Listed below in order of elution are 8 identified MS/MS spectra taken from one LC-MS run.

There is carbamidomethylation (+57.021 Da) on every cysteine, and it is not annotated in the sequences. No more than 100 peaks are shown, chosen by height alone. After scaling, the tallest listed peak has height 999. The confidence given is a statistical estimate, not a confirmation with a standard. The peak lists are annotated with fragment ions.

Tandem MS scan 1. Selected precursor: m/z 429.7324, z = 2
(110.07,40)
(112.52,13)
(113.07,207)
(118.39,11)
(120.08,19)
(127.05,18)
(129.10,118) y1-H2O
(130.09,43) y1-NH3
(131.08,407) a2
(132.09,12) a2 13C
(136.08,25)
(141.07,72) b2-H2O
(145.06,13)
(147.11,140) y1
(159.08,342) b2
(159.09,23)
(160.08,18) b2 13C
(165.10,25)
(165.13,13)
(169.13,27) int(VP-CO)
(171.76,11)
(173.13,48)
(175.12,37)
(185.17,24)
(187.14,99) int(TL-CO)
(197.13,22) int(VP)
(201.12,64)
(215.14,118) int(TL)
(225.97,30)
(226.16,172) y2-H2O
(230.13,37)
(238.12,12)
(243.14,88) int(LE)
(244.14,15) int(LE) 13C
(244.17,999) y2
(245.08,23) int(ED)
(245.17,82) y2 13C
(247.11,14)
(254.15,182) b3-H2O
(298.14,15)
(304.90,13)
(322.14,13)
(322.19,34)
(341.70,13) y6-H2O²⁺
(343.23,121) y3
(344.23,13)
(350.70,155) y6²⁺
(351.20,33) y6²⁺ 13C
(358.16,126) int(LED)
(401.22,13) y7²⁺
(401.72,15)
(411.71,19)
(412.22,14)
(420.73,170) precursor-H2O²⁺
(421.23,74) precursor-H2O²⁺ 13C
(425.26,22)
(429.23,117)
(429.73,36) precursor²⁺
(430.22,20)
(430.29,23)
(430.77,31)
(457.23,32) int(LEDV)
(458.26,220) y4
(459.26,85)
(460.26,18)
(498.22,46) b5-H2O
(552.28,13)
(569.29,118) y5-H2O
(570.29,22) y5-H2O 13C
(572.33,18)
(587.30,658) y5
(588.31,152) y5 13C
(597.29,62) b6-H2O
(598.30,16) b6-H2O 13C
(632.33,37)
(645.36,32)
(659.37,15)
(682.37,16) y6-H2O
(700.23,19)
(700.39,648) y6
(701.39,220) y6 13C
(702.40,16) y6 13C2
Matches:
- GTLEDVPK: confident
Elemental formula: C37H63N9O14 | Bond coverage: 7 of 7 | Protein: Malectin domain-containing protein (mlec, A0A8D3B9F2)

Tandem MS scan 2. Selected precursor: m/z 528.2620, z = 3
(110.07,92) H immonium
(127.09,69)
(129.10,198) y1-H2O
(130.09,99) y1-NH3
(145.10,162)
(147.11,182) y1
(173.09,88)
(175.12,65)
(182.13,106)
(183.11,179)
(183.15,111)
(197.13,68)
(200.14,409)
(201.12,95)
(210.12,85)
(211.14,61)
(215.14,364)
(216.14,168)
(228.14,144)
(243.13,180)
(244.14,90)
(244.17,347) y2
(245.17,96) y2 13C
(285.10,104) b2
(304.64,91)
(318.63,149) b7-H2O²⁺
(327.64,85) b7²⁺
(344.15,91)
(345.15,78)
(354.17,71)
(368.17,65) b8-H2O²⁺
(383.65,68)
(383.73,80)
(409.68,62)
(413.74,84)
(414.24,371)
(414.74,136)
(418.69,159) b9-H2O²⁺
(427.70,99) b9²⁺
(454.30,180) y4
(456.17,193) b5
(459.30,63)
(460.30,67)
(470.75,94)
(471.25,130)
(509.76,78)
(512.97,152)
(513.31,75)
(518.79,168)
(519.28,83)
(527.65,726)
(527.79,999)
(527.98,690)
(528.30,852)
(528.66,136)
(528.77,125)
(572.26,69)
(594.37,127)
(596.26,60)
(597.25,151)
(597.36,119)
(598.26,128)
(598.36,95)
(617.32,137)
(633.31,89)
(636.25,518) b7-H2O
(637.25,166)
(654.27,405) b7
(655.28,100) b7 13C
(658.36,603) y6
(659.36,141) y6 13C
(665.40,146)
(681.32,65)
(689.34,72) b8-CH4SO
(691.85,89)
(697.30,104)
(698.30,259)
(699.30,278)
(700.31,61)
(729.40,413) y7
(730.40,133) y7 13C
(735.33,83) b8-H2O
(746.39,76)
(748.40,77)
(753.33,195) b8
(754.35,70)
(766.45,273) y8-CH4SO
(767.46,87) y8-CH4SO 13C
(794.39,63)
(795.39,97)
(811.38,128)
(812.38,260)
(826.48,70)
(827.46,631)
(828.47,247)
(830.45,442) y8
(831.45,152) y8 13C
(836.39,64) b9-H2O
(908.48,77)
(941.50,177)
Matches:
- M(ox)HGGGPTVTAGM(ox)PLPK: confident
Elemental formula: C67H111N19O21S2 | Bond coverage: 9 of 15

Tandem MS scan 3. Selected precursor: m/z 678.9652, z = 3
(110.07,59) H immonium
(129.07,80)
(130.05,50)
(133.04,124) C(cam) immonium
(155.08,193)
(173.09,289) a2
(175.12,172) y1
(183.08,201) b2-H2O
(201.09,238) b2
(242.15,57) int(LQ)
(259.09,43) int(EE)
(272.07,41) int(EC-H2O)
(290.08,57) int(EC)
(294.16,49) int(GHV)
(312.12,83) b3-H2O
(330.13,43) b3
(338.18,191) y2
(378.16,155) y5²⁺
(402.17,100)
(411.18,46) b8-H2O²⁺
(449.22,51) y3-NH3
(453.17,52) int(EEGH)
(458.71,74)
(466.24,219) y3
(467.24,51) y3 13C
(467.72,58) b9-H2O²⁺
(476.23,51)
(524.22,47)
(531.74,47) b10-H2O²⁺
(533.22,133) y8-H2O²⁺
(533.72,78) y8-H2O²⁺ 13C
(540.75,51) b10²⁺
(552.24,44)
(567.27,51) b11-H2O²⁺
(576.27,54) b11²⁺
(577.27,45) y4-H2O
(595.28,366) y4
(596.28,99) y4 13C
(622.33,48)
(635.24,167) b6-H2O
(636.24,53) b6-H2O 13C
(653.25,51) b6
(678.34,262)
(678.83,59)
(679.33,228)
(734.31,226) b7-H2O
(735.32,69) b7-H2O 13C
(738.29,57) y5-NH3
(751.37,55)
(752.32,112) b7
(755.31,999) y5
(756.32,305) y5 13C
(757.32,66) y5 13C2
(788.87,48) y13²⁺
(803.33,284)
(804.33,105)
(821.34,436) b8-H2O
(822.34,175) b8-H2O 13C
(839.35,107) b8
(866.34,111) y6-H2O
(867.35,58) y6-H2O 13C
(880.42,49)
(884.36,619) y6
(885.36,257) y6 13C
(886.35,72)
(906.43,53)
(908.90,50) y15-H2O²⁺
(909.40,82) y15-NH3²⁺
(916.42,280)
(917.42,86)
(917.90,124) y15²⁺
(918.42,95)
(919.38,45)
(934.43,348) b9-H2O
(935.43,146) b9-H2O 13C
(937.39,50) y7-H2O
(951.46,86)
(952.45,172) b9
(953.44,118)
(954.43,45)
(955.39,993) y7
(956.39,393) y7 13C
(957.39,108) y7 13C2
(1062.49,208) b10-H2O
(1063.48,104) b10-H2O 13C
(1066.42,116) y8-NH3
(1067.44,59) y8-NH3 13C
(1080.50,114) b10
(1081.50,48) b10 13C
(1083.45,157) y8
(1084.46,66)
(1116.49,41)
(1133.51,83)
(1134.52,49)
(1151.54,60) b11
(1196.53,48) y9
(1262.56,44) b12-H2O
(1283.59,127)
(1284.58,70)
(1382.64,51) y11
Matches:
- EAEEGHVSLQAECEQYR: confident
Elemental formula: C83H127N25O33S | Bond coverage: 14 of 16

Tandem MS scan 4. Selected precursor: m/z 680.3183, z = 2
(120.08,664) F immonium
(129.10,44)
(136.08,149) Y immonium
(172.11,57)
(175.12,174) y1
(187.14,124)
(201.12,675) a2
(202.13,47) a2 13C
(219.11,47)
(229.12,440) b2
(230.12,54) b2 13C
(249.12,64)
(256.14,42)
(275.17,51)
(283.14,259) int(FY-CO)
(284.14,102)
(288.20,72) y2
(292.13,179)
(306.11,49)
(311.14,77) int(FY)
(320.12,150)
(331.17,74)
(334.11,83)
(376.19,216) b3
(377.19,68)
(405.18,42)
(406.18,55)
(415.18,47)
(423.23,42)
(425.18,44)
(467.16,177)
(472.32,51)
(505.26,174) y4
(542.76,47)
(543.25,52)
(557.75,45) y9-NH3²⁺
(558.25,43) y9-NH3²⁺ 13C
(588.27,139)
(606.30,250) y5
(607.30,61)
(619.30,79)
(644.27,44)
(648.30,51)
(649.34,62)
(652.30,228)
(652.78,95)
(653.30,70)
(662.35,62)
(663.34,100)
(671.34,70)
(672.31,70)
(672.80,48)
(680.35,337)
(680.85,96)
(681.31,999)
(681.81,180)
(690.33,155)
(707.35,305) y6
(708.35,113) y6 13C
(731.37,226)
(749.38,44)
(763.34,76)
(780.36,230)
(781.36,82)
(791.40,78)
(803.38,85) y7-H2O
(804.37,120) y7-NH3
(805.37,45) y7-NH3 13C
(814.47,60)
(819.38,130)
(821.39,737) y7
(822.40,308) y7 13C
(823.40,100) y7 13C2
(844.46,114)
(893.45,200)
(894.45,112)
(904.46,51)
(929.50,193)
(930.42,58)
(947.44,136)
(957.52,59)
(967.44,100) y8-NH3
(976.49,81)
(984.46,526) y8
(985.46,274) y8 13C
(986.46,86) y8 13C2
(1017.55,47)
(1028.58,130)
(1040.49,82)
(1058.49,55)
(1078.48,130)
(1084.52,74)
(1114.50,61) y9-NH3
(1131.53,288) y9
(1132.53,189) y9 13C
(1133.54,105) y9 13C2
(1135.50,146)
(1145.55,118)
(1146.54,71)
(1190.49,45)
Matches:
- DIFYNTTGCLR: fairly confident
Elemental formula: C59H90N16O19S | Bond coverage: 8 of 10

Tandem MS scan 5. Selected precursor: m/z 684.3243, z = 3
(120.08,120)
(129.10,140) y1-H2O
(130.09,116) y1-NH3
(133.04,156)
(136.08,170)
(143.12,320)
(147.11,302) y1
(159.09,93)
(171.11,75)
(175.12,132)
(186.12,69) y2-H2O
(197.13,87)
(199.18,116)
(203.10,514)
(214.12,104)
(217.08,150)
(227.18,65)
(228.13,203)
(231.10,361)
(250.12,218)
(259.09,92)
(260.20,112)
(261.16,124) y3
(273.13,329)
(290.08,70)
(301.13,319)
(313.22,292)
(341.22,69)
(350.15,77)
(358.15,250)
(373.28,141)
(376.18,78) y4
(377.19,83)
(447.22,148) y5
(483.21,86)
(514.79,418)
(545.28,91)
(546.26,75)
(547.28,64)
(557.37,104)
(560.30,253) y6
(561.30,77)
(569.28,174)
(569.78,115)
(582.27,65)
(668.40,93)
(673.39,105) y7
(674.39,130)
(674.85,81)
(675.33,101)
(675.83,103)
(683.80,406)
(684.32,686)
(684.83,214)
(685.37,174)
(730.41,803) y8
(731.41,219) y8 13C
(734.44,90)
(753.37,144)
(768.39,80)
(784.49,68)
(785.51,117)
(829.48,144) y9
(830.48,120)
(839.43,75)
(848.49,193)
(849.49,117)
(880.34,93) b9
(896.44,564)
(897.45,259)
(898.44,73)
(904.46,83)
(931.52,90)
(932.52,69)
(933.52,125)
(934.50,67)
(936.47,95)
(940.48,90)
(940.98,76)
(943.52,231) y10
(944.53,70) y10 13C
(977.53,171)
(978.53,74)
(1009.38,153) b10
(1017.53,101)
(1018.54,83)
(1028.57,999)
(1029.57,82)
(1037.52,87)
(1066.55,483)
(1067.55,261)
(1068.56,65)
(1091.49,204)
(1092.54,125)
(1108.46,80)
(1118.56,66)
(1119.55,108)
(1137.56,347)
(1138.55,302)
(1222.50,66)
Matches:
- SM(ox)GLSDSGEEVNVGILADGGK: confident
Elemental formula: C83H139N23O35S | Bond coverage: 11 of 20
Likely co-fragmented peptide: TECENDFVLIK, 2+, precursor 684.33. Ions: 231.10 (b2) | 260.20 (y2) | 373.28 (y3) | 734.44 (y6) | 848.49 (y7) | 977.53 (y8) | 1108.46 (b9) | 1137.56 (y9)

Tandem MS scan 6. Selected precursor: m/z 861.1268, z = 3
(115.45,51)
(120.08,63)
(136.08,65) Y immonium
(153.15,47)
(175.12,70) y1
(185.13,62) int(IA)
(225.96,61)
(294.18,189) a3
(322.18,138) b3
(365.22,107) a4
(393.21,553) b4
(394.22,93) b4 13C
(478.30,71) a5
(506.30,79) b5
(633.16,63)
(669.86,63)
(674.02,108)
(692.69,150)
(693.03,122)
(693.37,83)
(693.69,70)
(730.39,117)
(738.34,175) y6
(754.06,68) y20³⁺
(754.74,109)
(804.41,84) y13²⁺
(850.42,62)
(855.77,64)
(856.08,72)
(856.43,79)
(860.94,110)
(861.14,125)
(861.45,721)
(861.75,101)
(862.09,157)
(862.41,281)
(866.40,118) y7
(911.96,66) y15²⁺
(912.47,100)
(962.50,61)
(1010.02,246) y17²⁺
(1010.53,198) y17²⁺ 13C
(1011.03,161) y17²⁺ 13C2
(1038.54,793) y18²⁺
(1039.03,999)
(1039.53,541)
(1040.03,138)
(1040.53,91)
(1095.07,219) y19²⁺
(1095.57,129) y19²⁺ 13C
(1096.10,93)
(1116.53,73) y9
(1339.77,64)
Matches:
- (pyro)-QPIAIGPVSQHIIQHLQPDTSYR: fairly confident
Elemental formula: C116H181N33O34 | Bond coverage: 10 of 22

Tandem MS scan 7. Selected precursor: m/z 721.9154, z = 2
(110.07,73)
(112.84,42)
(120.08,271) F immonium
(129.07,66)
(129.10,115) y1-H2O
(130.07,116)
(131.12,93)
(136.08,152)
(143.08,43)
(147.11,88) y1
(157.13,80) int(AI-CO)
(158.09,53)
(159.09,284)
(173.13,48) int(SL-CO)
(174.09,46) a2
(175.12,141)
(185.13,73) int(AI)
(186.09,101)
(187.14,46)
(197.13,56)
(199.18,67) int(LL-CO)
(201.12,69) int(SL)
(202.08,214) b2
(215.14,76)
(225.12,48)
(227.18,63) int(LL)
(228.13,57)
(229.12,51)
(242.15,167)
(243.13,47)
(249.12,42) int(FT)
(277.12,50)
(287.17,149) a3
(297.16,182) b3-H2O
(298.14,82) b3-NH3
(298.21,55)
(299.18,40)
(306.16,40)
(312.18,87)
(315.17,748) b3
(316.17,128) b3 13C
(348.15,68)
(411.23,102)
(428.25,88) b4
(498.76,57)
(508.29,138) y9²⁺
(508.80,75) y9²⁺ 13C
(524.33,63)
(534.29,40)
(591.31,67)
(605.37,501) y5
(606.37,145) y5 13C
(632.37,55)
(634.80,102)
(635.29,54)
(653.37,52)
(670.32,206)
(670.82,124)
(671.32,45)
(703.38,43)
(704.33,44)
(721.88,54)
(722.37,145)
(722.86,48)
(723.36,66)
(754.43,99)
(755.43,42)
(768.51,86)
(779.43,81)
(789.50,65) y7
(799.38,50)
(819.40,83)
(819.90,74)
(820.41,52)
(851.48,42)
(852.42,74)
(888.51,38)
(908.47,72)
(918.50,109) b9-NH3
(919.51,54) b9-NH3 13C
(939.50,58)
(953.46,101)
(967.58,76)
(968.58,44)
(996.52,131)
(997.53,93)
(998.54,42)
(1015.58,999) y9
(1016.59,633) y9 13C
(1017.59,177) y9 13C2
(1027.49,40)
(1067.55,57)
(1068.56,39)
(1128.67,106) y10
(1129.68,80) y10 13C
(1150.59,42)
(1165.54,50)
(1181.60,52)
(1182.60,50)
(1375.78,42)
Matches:
- NSLLPEAIPIFTK: confident
Elemental formula: C68H111N15O19 | Bond coverage: 6 of 12
Likely co-fragmented peptide: TISHYHETLGEALQGVELEFSGLDIK, 4+, precursor 722.37. Ions: 215.14 (b2) | 632.37 (y6) | 779.43 (y7) | 908.47 (y8) | 1150.59 (y10)

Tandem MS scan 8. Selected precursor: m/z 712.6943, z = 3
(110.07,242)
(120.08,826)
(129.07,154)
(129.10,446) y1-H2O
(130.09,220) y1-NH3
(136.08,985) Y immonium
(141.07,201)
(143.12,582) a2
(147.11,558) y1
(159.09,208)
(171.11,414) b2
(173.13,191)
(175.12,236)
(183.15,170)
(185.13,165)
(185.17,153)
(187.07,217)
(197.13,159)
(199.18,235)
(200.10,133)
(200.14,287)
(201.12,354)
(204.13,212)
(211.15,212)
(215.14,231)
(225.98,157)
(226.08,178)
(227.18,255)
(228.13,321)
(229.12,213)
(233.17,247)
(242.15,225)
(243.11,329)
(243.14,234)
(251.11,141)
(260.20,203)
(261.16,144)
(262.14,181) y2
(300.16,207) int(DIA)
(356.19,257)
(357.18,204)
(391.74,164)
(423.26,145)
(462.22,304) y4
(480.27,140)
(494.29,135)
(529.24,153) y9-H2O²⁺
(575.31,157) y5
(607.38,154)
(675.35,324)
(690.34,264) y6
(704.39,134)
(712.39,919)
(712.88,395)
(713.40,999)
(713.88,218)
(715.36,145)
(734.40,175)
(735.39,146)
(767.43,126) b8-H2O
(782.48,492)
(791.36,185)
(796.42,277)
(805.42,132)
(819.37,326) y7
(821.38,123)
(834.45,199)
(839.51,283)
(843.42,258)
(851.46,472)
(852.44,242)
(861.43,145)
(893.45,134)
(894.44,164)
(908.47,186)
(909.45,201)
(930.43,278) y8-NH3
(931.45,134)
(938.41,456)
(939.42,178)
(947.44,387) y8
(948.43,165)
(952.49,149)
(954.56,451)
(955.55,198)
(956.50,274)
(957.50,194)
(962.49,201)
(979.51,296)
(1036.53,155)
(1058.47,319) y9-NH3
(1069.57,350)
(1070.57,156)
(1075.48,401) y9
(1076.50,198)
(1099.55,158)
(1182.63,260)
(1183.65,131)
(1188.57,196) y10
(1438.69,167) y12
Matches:
- GLVESLVSYIQQEDIAEDK: confident
Elemental formula: C93H150N22O35 | Bond coverage: 11 of 18

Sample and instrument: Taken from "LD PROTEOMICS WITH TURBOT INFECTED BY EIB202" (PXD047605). Sampled organism(s): Scophthalmus maximus. Liver homogenised in sucrose buffer, lipid droplets purified by ultracentrifugation and washing, proteins extracted; 4D label-free LC-MS/MS on Q Exactive HF. Recorded for this sample: material: liver lipid droplets; time: 48 hours post-injection; treatment: PBS injection (control). The protein sample was treated with trypsin for digestion. Instrument = Q Exactive HF; fragmentation = HCD.